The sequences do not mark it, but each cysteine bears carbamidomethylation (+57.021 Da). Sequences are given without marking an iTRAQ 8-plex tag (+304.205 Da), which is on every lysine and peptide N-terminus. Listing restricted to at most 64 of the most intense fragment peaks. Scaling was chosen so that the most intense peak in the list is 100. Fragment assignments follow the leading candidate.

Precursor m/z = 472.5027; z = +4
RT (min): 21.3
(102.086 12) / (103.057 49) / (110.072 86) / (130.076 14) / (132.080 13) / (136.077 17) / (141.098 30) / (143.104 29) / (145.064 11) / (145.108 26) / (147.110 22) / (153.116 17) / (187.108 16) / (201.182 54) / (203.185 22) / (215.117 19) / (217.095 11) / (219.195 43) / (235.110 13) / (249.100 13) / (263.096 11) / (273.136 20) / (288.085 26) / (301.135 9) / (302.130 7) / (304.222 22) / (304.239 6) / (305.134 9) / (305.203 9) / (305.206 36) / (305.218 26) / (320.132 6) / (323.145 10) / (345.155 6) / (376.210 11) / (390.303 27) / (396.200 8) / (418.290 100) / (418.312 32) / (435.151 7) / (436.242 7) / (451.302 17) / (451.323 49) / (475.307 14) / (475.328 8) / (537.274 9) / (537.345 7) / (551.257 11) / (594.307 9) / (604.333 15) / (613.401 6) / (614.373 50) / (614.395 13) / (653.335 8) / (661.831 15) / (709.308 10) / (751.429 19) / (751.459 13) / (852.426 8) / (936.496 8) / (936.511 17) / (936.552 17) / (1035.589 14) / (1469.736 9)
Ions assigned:
  451.323 y1 +K
  614.373 y2 +Y
  751.429 y3 +H
  936.511 y5 +GQ
  1035.589 y6 +V
  604.333 y8(2+) +GD
  661.831 y9(2+) +D
  1469.736 y10 +F
  418.290 b1 +L
  852.426 b5
  653.335 y9-NH3(2+)
  390.303 a1
  323.145 int GQH
  435.151 int FDGD
  110.072 imm H
  136.077 imm Y
Peptide: LFDGDVGQHYK, 99%
Modifications: only the fixed ones
Theoretical neutral mass: 1886.0148 Da
Precursor error: -17.5 ppm
Share of listed intensity explained: 36%
Observed mass: 1885.982 Da

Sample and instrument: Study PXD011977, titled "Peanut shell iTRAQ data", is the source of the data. The sample comes from Arachis hypogaea. Experimental condition: run type: fraction series; material: shell; extract: high-pH reversed-phase peptide fraction; itraq channels: mixed treatment conditions. Digested with trypsin. The experiment used TripleTOF 5600 as its mass spectrometer.